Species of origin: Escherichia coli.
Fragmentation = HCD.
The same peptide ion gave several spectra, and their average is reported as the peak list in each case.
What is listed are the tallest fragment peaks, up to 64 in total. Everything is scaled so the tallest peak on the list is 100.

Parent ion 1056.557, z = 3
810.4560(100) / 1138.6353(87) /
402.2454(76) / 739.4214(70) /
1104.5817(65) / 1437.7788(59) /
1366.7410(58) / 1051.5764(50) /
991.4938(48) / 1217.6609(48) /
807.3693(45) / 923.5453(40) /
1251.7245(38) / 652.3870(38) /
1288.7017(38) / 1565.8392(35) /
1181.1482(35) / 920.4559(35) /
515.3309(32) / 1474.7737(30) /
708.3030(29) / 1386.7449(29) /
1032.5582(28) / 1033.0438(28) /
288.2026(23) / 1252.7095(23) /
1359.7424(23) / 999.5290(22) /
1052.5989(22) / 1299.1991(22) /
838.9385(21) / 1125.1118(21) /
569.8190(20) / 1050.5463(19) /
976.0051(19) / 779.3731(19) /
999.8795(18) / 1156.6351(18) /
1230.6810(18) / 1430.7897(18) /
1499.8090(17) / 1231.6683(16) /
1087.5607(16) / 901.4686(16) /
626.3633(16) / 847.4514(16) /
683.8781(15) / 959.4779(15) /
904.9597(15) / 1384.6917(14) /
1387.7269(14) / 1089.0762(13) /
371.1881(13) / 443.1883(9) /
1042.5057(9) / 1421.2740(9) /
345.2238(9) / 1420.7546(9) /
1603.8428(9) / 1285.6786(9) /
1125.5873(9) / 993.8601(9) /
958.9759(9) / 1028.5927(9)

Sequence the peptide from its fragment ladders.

Precursor m/z = 1056.557, charge = 3+, neutral mass = 3166.649 Da.

y ladder, starting at 19.018 for water plus a proton, read from the C-terminus:
y2 288.2026: +269.1848 = a gap, perhaps L/I + R
y3 345.2238: +57.0212 = G
y4 402.2454: +57.0216 = G
y5 515.3309: +113.0855 = L/I
y6 652.3870: +137.0561 = H
y7 739.4214: +87.0344 = S
y8 810.4560: +71.0346 = A
y9 923.5453: +113.0893 = L/I
y11 1138.6353: +215.0900 = a gap, perhaps N + T, or Q + S
y12 1251.7245: +113.0892 = L/I
y13 1366.7410: +115.0165 = D
y14 1437.7788: +71.0378 = A
y15 1565.8392: +128.0604 = Q
Subtracting the last y ion from MH+: 1601.82 = an unresolved gap

Series: b; read from: N-terminus; start: a proton (1.007):
b ion 443.1883: +442.1810 = an unresolved gap
b ion 708.3030: +265.1147 = a gap, perhaps H + Q
b ion 807.3693: +99.0663 = V
b ion 920.4559: +113.0866 = L/I
b ion 991.4938: +71.0379 = A
b ion 1104.5817: +113.0879 = L/I
b ion 1217.6609: +113.0792 = L/I
b ion 1288.7017: +71.0408 = A
b ion 1359.7424: +71.0407 = A
b ion 1474.7737: +115.0313 = D

b 1474.7737 plus y 1565.8392 differs from the neutral mass plus two protons by 128.05 = Q

Putting the steps together: [442.1810 Da][265.1147 Da]VLALLAADQQADL[215.0900 Da]LASHLGG[269.1848 Da]. This is not a full sequence. Mass does not tell L from I, so L stands for either.

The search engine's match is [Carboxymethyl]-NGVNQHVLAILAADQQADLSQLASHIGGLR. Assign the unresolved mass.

442.1810: [Carboxymethyl]-NGVN, 442.181 by calculation
265.1147: QH, 265.117 by calculation
215.0900: SQ, 215.091 by calculation
269.1848: LR, 269.185 by calculation
The peptide's calculated mass is 3166.648 Da.

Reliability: 99%
Peaks accounted for: y2 = 288.2026, y3 = 345.2238, int. LAAD = 371.1881, y4 = 402.2454, b4 = 443.1883, y5 = 515.3309, y11 2+ = 569.8190, y12 2+ = 626.3633, y6 = 652.3870, y13 2+ = 683.8781, b6 = 708.3030, y7 = 739.4214, a7 = 779.3731, b7 = 807.3693, y8 = 810.4560, y16-NH3 2+ = 838.9385, y16 2+ = 847.4514, b17 2+ = 901.4686, y17 2+ = 904.9597, b8 = 920.4559, y9 = 923.5453, b18 2+ = 958.9759, b18 2+ M+1 = 959.4779, y19 2+ = 976.0051, b9 = 991.4938, y20 2+ = 1032.5582, y20 2+ M+1 = 1033.0438, prec-H2O 3+ = 1050.5463, b10-NH3 = 1087.5607, y21 2+ = 1089.0762, b10 = 1104.5817, y11 = 1138.6353, y23 2+ = 1181.1482, b11 = 1217.6609, y24 2+ = 1230.6810, y12 = 1251.7245, y12 M+1 = 1252.7095, b12 = 1288.7017, y25 2+ = 1299.1991, b13 = 1359.7424, y13 = 1366.7410, y14-NH3 = 1420.7546, y14 = 1437.7788, b14 = 1474.7737, y15 = 1565.8392